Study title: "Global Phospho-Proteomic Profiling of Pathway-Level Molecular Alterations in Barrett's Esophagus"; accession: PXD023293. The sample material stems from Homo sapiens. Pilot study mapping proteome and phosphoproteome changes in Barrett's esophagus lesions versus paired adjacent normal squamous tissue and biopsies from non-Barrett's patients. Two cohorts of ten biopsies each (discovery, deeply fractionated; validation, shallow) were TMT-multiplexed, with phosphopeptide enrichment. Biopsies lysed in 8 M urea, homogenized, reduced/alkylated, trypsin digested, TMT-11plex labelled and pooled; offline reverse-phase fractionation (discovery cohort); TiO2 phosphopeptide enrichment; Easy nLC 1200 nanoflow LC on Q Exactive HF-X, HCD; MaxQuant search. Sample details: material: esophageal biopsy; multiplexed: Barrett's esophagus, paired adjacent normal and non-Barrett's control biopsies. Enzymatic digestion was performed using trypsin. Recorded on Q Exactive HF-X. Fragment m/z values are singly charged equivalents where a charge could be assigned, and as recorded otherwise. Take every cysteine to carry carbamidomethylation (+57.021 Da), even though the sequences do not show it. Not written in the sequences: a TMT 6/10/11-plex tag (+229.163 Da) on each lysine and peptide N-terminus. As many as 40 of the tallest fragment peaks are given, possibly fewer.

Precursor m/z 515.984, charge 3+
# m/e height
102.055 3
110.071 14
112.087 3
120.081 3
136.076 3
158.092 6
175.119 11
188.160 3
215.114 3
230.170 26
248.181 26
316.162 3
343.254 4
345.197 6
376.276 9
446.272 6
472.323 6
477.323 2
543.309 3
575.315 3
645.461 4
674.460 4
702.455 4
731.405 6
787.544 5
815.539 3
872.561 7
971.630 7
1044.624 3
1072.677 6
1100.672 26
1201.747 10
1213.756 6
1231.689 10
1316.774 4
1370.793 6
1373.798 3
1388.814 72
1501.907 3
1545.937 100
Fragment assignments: 175.12: y1, 446.27: y4, 575.32: y5, 731.41: y7, 1201.75: y9, 345.20: b1, 702.46: b2, 815.54: b3, 872.56: b4, 971.63: b5, 1100.67: b6, 1213.76: b7, 158.09: y1-NH3, 215.11: y2-NH3, 316.16: y3-NH3, 674.46: a2, 787.54: a3, 1072.68: a6, 1545.94: parent, 102.06: Imm-E, 112.09: Imm-R-NH3, 230.17: whole tag
Peptide matches:
1. DKIGVELTGR (99%)
Mods: only the fixed ones
Matched intensity: 59%
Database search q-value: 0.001
Taxon: Homo sapiens
Order not shown by the fragments: T8-G9